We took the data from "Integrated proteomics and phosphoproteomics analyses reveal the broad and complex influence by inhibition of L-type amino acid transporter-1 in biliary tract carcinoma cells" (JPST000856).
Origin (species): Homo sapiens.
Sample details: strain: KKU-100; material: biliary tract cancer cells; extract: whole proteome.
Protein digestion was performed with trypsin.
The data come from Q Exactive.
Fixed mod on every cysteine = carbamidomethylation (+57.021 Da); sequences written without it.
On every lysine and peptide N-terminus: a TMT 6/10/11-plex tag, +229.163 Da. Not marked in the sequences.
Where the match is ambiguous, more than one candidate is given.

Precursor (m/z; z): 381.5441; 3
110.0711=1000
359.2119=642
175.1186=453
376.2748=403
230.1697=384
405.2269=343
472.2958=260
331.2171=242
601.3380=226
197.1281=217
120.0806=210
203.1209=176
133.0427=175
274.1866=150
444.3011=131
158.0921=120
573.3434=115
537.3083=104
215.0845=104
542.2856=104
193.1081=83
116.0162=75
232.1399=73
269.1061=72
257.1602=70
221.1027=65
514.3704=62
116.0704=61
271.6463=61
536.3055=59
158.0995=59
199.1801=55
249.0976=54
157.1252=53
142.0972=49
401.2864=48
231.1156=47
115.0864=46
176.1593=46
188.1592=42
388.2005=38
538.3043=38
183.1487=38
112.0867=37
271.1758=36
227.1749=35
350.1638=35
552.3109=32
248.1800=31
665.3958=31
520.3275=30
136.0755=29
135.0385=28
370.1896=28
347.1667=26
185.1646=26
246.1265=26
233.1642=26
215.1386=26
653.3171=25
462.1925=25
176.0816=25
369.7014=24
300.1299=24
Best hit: ELEHMVR (confidence 99%)
Mods: only the fixed ones
Mass error: -1.0 ppm
Protein: D-aminoacyl-tRNA deacylase 1 (DTD1, Q8TEA8)
Observed mass: 1141.610 Da
Order taken from the database: none
Explained peaks: [(110.0711, "imm H"), (112.0867, "imm R-NH3"), (158.0921, "y1-NH3+"), (175.1186, "y1+"), (203.1209, "MV-CO internal"), (230.1697, "tag ion"), (231.1156, "MV internal"), (257.1602, "y2-NH3+"), (269.1061, "HM internal"), (271.6463, "y4++"), (274.1866, "y2+"), (331.2171, "a1+"), (359.2119, "b1+"), (369.7014, "b4++"), (388.2005, "y3-NH3+"), (405.2269, "y3+"), (444.3011, "a2+"), (472.2958, "b2+"), (542.2856, "y4+"), (573.3434, "a3+"), (601.3380, "b3+"), (653.3171, "y5-H2O+")]